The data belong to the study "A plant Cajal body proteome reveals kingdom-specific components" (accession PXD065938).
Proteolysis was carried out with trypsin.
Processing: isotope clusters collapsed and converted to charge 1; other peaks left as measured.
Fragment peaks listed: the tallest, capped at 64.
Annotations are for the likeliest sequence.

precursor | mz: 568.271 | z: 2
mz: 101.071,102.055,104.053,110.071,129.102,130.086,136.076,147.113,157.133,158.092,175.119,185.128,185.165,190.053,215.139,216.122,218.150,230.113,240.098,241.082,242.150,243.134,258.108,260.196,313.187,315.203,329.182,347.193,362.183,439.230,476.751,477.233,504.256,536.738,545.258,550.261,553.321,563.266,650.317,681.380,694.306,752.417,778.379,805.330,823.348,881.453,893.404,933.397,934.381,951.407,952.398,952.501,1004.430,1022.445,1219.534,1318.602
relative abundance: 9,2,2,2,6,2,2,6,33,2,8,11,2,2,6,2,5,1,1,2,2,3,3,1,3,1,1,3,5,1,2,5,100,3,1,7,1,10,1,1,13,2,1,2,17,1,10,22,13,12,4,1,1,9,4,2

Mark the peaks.
147.113,y1 +K
218.150,y2 +A
347.193,y3 +E
563.266,y5 +SE
694.306,y6 +M
823.348,y7 +E
951.407,y8 +Q
185.128,b2 +AI
313.187,b3 +Q
129.102,y1-H2O
130.086,y1-NH3
329.182,y3-H2O
545.258,y5-H2O
933.397,y8-H2O
934.381,y8-NH3
157.133,a2
230.113,int. QE-CO
240.098,int. QE-H2O
242.150,int. IQ
258.108,int. QE
101.071,immonium Q
102.055,immonium E
104.053,immonium M

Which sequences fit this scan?
AIQEMSEEAK [confident]

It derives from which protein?
Uncharacterized protein LOC104235063 (LOC104235063, A0A1U7XBM4, Nicotiana sylvestris), residues 343 to 352; number of other genes with the same peptide: 2.

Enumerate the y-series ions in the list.
y1, y2, y3, y5, y6, y7 and y8.

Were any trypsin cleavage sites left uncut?
No.

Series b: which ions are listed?
b2 and b3.